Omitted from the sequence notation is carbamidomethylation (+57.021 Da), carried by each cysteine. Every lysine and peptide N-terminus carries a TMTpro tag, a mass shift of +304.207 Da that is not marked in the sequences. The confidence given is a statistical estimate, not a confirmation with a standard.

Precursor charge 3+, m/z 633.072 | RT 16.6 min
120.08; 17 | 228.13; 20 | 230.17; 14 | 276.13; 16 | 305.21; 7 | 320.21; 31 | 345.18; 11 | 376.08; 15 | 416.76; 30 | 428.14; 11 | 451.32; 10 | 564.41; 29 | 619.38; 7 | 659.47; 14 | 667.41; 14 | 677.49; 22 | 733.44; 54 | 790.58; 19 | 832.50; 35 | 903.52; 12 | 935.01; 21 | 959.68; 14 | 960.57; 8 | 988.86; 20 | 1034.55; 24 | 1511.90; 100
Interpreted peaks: {"451.32": "y1", "564.41": "y2", "677.49": "y3", "790.58": "y4", "733.44": "b4", "832.50": "b5", "960.57": "b6", "120.08": "immonium F", "305.21": "intact tag"}
Suggested sequence: VSELVQFLLIK [0.99]
Calculated monoisotopic mass: 1896.1945 Da
Share of listed intensity explained: 35%
Cleavages seen: 7 of 10
Protein: Non-structural maintenance of chromosomes element 3 homolog (NSMCE3, Q96MG7)

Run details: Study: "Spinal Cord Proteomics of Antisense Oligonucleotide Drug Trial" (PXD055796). Biological source: Homo sapiens. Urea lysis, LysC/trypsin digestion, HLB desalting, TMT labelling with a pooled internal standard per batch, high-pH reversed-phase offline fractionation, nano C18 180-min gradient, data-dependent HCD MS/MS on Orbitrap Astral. Sample details: run type: fraction series; material: spinal cord tissue; extract: high-pH reversed-phase peptide fraction; fraction: 58. The protein sample was treated with trypsin for digestion. Instrument and fragmentation method: Orbitrap Astral, HCD.